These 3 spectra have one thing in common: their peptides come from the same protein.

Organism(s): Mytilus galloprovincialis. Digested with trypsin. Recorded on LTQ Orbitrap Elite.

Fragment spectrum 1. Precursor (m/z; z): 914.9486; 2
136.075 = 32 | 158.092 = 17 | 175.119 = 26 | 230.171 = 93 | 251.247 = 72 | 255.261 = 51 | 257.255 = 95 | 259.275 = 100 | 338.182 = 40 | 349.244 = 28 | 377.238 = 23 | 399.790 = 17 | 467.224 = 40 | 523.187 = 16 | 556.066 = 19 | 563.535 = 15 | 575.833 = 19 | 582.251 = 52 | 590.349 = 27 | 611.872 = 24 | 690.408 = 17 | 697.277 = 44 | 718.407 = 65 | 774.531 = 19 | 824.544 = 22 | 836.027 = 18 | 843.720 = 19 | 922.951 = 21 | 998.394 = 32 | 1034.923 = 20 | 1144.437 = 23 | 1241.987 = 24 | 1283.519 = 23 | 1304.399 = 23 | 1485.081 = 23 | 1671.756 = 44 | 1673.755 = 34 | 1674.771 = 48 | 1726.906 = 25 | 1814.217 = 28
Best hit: [+229.1629]-FVNQISVDDDEYR
Conf.: near certain
Close rivals: n/a
Fragment matches:
175.119  y1+
338.182  y2+
467.224  y3+
582.251  y4+
697.277  y5+
377.238  b1+
590.349  b3+
718.407  b4+
158.092  y1-NH3+
349.244  a1+
690.408  a4+
136.075  immonium Y
230.171  cleaved tag

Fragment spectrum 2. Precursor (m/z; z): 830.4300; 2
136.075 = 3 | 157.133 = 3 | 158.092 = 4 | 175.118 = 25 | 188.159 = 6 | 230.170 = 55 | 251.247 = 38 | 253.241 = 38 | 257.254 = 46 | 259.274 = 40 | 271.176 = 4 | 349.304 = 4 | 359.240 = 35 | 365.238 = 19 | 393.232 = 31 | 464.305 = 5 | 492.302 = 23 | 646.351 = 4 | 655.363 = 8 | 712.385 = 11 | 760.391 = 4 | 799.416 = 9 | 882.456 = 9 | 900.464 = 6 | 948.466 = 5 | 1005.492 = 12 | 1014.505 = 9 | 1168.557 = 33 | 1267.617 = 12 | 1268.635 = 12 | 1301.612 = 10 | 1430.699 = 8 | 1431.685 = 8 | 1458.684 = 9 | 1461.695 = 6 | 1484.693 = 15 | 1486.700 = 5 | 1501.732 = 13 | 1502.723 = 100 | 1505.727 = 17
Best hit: [+229.1629]-YVYGSTNTADALR
Conf.: near certain
Close rivals: n/a
Fragment matches:
175.118  y1+
359.240  y3+
646.351  y6+
760.391  y7+
948.466  y9+
1005.492  y10+
1168.557  y11+
1267.617  y12+
393.232  b1+
492.302  b2+
655.363  b3+
712.385  b4+
799.416  b5+
900.464  b6+
1014.505  b7+
1301.612  b10+
158.092  y1-NH3+
271.176  y2-NH3+
882.456  b6-H2O+
365.238  a1+
464.305  a2+
136.075  immonium Y
230.170  cleaved tag

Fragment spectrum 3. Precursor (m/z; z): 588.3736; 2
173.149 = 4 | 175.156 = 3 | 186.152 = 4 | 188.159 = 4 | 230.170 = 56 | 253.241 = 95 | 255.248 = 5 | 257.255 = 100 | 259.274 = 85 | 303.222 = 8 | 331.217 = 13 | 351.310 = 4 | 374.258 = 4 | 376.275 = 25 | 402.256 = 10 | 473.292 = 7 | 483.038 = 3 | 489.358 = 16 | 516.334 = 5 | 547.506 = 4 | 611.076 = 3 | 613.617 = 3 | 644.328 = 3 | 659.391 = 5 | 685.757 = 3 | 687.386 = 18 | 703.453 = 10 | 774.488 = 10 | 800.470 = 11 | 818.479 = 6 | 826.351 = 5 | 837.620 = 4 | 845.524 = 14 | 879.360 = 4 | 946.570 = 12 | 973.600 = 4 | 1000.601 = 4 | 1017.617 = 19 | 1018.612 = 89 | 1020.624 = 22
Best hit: [+229.1629]-TAADVLK[+229.1629]
Conf.: near certain
Close rivals: n/a
Fragment matches:
376.275  y1+
489.358  y2+
703.453  y4+
774.488  y5+
845.524  y6+
331.217  b1+
402.256  b2+
473.292  b3+
687.386  b5+
800.470  b6+
303.222  a1+
374.258  a2+
659.391  a5+
230.170  cleaved tag

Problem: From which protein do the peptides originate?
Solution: Collagen, type VI, alpha (MGAL_10B022863, A0A8B6H779).